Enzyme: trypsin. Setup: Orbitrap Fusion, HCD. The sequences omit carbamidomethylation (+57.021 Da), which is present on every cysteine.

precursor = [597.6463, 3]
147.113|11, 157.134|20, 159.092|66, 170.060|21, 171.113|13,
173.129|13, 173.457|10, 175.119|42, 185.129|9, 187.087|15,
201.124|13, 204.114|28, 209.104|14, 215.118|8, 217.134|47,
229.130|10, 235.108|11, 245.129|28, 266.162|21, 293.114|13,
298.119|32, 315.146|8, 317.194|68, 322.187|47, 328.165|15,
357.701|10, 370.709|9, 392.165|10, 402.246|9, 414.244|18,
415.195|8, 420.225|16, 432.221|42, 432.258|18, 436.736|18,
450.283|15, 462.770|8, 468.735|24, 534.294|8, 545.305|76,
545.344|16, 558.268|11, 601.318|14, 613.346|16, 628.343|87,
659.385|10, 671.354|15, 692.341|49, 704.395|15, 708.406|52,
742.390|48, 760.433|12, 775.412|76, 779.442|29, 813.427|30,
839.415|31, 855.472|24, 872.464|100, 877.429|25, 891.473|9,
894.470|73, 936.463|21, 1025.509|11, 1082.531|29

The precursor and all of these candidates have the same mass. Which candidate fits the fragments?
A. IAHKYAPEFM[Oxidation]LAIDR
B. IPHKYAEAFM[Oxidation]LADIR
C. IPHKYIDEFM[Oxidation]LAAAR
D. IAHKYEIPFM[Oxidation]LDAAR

D, sequence IAHKYEIPFM[Oxidation]LDAAR.

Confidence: high
Fragment matches:
m/z 157.13: a2
m/z 175.12: y1
m/z 185.13: b2
m/z 217.13: b4-NH3²⁺
m/z 229.13: y2-NH3
m/z 317.19: y3
m/z 322.19: b3
m/z 392.17: internal-PFM[Oxidation]
m/z 415.20: y4-NH3
m/z 432.22: y4
m/z 436.74: y8-CH4SO²⁺
m/z 450.28: b4
m/z 468.74: y8²⁺
m/z 534.29: internal-KYEI
m/z 545.31: y5
m/z 558.27: internal-HKYE
m/z 613.35: b5
m/z 628.34: y6-CH4SO
m/z 671.35: b11-H2O²⁺
m/z 692.34: y6
m/z 742.39: b6
m/z 775.41: y7-CH4SO
m/z 839.42: y7
m/z 855.47: b7
m/z 872.46: y8-CH4SO
m/z 936.46: y8